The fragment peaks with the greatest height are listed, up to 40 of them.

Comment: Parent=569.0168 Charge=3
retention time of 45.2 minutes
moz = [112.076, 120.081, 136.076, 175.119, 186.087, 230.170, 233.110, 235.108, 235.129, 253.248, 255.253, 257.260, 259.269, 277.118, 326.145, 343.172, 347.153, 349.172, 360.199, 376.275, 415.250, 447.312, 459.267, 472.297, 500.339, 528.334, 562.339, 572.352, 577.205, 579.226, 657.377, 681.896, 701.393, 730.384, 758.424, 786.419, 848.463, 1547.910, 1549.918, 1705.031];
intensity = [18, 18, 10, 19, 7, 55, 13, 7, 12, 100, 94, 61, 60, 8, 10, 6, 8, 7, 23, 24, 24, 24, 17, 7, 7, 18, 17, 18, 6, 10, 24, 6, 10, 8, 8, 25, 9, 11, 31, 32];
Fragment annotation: 230.170 tag ion | 376.275 y1 | 472.297 b2 | 681.896 y7²⁺ | 730.384 b4 | 1705.031 precursor
Ranked matches:
  [+229.1629]-IEEELEK[+229.1629]K[+229.1629]	high
Modifications: a TMT 6/10/11-plex tag on the N-terminus, a TMT 6/10/11-plex tag on K7 and a TMT 6/10/11-plex tag on K8 | Molecular formula: C68[13C]12H136N13[15N]3O23 | Share of listed intensity explained: 15% | Bonds covered: 4 of 7 | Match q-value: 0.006

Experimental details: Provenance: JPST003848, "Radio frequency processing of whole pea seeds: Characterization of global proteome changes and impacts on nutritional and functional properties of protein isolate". The sample was obtained from Lathyrus oleraceus subsp. oleraceus. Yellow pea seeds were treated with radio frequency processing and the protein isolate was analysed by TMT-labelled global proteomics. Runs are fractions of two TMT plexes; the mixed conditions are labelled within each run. Conditions of this sample: material: seed protein isolate. The enzyme used for digestion was trypsin. Tandem mass spectra were obtained on Q Exactive.